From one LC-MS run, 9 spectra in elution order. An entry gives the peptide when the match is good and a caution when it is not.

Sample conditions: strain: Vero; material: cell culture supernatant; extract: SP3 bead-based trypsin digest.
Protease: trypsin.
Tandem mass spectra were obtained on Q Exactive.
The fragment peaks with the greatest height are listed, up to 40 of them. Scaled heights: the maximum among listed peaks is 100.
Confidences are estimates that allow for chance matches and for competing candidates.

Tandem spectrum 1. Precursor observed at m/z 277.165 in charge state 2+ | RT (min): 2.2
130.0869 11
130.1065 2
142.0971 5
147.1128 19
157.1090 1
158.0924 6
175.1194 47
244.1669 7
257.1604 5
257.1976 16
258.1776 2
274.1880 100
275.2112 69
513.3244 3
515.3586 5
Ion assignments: no ion series assigned
Match: no reliable match

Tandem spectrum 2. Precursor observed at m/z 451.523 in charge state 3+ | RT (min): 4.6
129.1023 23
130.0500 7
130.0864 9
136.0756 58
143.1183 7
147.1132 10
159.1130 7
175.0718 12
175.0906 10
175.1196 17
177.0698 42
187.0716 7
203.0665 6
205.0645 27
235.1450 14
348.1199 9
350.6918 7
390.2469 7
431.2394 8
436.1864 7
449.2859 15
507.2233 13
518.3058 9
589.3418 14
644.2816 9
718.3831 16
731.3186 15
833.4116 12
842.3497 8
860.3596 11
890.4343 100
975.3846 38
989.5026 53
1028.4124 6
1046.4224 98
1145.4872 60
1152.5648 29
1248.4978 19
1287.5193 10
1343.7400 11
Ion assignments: no ion series assigned
Match: unidentified
Some peaks fit a peptide that may have been co-isolated: TCVADESHAGCEK/3 at m/z 450.52, with y1 147.1132, b2 205.0645, y4 436.1864, y5 507.2233, y6 644.2816, y7 731.3186, y8 860.3596, y9 975.3846, y10 1046.4224, y11 1145.4872, y12 1248.4978

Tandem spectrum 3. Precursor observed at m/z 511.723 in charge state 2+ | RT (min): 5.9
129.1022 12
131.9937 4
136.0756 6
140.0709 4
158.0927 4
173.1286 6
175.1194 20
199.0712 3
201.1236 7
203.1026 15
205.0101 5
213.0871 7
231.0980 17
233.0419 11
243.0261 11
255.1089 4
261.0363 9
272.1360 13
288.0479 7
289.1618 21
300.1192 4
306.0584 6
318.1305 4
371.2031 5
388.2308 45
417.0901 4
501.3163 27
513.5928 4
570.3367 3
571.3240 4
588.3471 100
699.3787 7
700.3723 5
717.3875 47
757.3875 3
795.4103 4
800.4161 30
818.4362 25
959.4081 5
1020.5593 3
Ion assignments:
m/z 158.0927: y1-17
m/z 175.1194: y1
m/z 272.1360: y2-17
m/z 289.1618: y2
m/z 371.2031: y3-17
m/z 388.2308: y3
Match: DCMGEVVNR
Reliability: about even

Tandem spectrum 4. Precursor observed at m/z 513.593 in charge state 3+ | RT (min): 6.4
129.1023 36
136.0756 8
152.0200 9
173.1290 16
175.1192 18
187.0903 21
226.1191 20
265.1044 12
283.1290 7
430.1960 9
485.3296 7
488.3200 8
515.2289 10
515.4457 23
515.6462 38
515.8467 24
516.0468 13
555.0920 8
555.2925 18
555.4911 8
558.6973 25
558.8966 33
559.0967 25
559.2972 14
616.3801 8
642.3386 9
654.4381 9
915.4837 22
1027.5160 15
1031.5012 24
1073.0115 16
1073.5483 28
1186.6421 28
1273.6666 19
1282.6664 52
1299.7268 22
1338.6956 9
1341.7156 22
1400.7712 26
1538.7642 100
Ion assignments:
m/z 175.1192: y1
m/z 430.1960: y4-18
m/z 1073.5483: b9-18
m/z 1538.7642: prec
Match: KENFEVLCKDGTR
Reliability: about even

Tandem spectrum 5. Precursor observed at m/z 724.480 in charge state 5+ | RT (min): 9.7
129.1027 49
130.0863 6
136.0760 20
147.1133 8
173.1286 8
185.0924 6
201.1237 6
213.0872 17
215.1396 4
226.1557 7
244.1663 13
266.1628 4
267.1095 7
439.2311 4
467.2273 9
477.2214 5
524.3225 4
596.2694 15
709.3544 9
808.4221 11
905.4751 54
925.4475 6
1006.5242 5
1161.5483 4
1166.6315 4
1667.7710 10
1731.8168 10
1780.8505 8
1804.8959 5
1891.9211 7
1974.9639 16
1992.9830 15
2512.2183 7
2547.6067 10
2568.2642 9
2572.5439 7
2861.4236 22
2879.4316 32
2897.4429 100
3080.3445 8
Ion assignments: no ion series assigned
Match: no peptide assigned

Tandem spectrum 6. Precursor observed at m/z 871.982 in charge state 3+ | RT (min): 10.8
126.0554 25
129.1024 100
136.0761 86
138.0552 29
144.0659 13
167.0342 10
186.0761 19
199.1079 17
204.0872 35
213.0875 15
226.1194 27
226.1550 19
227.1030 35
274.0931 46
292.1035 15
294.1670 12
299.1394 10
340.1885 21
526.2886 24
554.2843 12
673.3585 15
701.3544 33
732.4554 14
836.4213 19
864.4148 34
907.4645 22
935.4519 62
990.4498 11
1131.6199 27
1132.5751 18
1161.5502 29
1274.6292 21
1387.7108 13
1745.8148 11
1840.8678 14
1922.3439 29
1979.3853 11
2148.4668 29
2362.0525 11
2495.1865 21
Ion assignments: no ion series assigned
Match: unidentified

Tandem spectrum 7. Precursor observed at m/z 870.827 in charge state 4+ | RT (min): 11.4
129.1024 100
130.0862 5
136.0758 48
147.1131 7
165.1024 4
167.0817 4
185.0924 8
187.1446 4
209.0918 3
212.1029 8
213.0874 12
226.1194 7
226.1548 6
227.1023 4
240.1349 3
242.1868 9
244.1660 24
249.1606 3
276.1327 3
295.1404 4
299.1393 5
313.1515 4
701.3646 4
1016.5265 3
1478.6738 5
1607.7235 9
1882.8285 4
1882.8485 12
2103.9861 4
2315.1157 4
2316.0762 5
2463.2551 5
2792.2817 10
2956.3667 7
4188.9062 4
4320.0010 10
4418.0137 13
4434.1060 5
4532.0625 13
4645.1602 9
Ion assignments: no ion series assigned
Match: not identified

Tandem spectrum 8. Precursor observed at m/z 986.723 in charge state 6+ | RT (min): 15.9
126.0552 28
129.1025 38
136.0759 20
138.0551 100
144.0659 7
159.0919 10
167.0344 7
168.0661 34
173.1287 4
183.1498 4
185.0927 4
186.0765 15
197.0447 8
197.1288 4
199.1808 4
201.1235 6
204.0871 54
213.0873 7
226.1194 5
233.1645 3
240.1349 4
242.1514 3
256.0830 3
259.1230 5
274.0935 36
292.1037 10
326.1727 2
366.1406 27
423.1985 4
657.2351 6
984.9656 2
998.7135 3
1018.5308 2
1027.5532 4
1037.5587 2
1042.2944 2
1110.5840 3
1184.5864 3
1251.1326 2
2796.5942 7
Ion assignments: no ion series assigned
Match: unknown

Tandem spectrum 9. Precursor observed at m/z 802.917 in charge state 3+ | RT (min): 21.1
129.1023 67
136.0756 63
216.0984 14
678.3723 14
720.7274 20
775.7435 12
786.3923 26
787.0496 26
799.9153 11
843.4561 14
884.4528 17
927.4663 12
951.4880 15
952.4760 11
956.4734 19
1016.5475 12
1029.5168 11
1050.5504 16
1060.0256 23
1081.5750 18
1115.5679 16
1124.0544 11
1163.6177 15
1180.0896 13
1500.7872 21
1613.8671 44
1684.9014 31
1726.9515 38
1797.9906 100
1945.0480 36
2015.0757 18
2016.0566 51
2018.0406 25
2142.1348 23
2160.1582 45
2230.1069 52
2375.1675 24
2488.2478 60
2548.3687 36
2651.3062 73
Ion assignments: no ion series assigned
Match: none found